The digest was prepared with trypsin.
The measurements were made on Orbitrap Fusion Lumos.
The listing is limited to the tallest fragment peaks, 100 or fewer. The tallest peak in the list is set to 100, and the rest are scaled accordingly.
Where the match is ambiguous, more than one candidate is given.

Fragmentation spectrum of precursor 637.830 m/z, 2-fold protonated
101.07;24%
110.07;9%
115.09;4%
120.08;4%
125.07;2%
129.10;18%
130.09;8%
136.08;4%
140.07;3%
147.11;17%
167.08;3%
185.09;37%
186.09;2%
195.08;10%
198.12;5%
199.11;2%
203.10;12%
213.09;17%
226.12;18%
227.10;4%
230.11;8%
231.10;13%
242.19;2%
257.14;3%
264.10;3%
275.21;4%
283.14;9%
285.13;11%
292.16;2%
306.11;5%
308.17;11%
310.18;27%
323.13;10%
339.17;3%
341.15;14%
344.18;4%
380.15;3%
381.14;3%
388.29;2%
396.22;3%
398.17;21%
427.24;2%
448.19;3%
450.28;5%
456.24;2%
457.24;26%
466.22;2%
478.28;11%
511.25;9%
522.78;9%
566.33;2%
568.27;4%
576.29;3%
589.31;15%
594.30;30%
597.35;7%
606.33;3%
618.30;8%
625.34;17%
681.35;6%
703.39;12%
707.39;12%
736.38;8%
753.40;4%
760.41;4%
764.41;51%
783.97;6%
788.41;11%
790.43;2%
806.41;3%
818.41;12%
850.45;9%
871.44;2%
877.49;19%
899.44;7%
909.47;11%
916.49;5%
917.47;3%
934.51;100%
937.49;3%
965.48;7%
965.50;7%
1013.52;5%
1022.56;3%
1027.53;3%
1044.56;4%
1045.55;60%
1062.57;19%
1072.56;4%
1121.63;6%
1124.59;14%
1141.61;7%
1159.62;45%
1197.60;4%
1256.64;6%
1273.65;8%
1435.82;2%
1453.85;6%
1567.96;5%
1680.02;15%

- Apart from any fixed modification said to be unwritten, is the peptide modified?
  No modification to report.

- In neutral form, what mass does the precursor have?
  1273.645 Da, the result of (m/z minus 1.00728) times 2.

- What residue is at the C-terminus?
  K, that is, lysine.

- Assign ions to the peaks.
  147.11	y1 +K
310.18	y2 +Y
457.24	y3 +F
594.30	y4 +H
707.39	y5 +L
764.41	y6 +G
877.49	y7 +L
934.51	y8 +G
1062.57	y9 +Q
1159.62	y10 +P
213.09	b2 +DP
341.15	b3 +Q
398.17	b4 +G
511.25	b5 +L
568.27	b6 +G
681.35	b7 +L
818.41	b8 +H
965.48	b9 +F
129.10	y1-H2O
130.09	y1-NH3
292.16	y2-H2O
576.29	y4-H2O
1045.55	y9-NH3
195.08	b2-H2O
323.13	b3-H2O
380.15	b4-H2O
381.14	b4-NH3
185.09	a2
937.49	a9
186.09	int QG
198.12	int PQ-CO
226.12	int PQ
257.14	int HF-CO
283.14	int PQG
285.13	int HF
308.17	int GLH
396.22	int PQGL
448.19	int HFY
566.33	int PQGLGL
101.07	imm. Q
110.07	imm. H
120.08	imm. F
136.08	imm. Y

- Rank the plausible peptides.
  1. DPQGLGLHFYK (high)

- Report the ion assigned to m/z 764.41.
  The ion y6 gives the peak at m/z 764.41; it corresponds to the last 6 residues (GLHFYK), charge 1+.

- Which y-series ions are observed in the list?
  y1, y2, y3, y4, y5, y6, y7, y8, y9 and y10.